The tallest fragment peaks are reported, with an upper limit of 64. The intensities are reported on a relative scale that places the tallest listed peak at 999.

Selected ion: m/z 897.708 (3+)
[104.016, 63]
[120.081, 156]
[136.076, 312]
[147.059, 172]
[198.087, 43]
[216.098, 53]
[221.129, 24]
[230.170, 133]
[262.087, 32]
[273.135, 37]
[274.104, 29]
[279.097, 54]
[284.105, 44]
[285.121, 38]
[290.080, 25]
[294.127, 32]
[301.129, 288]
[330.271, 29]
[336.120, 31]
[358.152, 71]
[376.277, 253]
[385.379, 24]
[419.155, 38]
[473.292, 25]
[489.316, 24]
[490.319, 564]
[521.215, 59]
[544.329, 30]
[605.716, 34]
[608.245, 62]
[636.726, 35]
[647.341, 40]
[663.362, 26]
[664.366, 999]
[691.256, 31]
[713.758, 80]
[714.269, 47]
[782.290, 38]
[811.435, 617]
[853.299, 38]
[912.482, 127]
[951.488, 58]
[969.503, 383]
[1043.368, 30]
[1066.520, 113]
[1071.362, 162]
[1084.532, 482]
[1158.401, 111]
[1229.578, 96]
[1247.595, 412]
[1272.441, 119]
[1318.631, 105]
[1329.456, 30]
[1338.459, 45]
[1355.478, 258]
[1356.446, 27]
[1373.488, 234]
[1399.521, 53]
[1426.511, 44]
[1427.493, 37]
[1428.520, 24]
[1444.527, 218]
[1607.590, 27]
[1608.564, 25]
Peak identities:
376.277,y1 +K[TMT6plex]
490.319,y2 +N
664.366,y3 +C[Propionamide]
811.435,y4 +F
912.482,y5 +T
969.503,y6 +G
1084.532,y7 +D
1247.595,y8 +Y
1318.631,y9 +A
301.129,b2 +YH
358.152,b3 +G
521.215,b4 +Y
608.245,b5 +S
782.290,b6 +C[Propionamide]
1071.362,b8 +DC[Propionamide]
1158.401,b9 +S
1272.441,b10 +N
636.726,b10^2+
1373.488,b11 +T
1444.527,b12 +A
1607.590,b13 +Y
473.292,y2-17
647.341,y3-17
951.488,y6-18
1066.520,y7-18
1229.578,y8-18
1355.478,b11-18
1426.511,b12-18
1427.493,b12-17
713.758,b12-18^2+
853.299,b14-17^2+
273.135,a2
1043.368,a8
198.087,NT-18 internal
216.098,NT internal
262.087,SC[Propionamide] internal
274.104,DGT internal
279.097,YD internal
290.080,C[Propionamide]D internal
336.120,YDG internal
120.081,imm F
136.076,imm Y
230.170,whole tag
Peptide: YHGYSC[Propionamide]DC[Propionamide]SNTAYDGTFC[Propionamide]NK[TMT6plex], near certain, 99%
Mods: propionamide on C6, propionamide on C8, propionamide on C18 and a TMT 6/10/11-plex tag on K20
Formula: C111[13C]4H164N29[15N]O39S3
Intensity explained: 89%
Bonds covered: 17 of 19
Protein match: Contactin-associated protein-like 2 (Cntnap2, Q9CPW0)
Taxon: Mus musculus
Observed mass: 2690.102 Da
Residues the ladder does not order: Y1-H2, D7-C8

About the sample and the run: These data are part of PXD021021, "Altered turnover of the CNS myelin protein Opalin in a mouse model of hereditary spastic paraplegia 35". The sample was prepared from Mus musculus. The sample: material: brain myelin; mixed conditions: wild type and FA2H knockout at 6, 13 and 17 months. The peptides result from digestion with trypsin. Source instrument: LTQ Orbitrap Velos. Note that fragments of known charge are reported as if singly charged.